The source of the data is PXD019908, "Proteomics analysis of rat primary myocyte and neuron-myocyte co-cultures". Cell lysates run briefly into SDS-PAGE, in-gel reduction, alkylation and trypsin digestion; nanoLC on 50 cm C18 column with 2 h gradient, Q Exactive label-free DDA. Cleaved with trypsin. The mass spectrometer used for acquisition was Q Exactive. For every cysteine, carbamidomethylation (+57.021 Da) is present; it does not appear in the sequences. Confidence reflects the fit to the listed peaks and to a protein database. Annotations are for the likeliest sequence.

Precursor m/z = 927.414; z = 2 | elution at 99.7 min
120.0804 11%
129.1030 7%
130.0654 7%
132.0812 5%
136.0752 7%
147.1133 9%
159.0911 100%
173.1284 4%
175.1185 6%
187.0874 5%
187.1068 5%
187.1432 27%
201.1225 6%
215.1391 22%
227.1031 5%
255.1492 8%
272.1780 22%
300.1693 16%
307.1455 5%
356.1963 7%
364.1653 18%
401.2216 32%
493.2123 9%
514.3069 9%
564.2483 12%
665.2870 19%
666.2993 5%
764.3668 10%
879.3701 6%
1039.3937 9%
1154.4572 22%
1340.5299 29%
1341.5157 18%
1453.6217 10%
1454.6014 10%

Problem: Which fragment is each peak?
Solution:
129.1030	y1-H2O+
147.1133	y1+
159.0911	W immonium
173.1284	internal VT-CO
187.1432	a2+
201.1225	internal VT
215.1391	b2+
307.1455	y2+
364.1653	y3+
401.2216	b3+
493.2123	y4+
514.3069	b4+
564.2483	y5+
665.2870	y6+
764.3668	y7+
1154.4572	y10+
1340.5299	y11+
1453.6217	y12+

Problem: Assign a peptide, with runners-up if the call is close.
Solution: TLWLWDCDVTAEGCK, very strong, 99%

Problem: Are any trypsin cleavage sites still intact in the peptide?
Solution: Missed cleavages: none.